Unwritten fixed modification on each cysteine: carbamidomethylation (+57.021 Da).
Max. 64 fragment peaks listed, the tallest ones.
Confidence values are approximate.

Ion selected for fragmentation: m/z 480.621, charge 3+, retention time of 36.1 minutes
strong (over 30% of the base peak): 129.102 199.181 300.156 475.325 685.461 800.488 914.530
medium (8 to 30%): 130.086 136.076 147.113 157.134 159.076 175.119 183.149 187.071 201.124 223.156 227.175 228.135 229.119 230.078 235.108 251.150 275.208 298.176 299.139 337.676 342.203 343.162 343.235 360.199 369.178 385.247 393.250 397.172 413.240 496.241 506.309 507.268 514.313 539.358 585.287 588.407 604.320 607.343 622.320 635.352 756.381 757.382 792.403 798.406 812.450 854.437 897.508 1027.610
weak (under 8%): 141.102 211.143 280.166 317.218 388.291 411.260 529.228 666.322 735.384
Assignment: LLDAINDPISIKK (confident)
Modifications: none; Share of listed intensity explained: 67%; Bond coverage: 11 of 12; Source protein: Nucleolar pre-ribosomal-associated protein 2 (URB2, P47108); Location: 81-93; Species: Saccharomyces cerevisiae; Neutral mass: 1438.841 Da; Order taken from the database: none
Assigned peaks: y1-H2O 129.102, y1-NH3 130.086, y1 147.113, int(DA-CO) 159.076, int(PI-CO) 183.149, int(DA) 187.071, a2 199.181, int(IS) 201.124, int(PI) 211.143, b2 227.175, int(IN) 228.135, int(LD) 229.119, int(ND) 230.078, y2 275.208, int(PIS-H2O) 280.166, int(PIS) 298.176, int(LDA) 300.156, b3 342.203, int(IND) 343.162, y6^2+ 343.235, a4 385.247, y3 388.291, int(PISI) 411.260, b4 413.240, y4 475.325, y9^2+ 514.313, int(PISIK) 539.358, y5 588.407, y11^2+ 607.343, y6 685.461, y7 800.488, y8-NH3 897.508, y8 914.530, y9 1027.610

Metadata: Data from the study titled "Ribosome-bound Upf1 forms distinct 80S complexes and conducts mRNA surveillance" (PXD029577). Sample origin: Saccharomyces cerevisiae. Sample conditions: method: Orbitrap Fusion Lumos, C-terminal FLAG tag dataset. Peptides were generated by digestion with trypsin.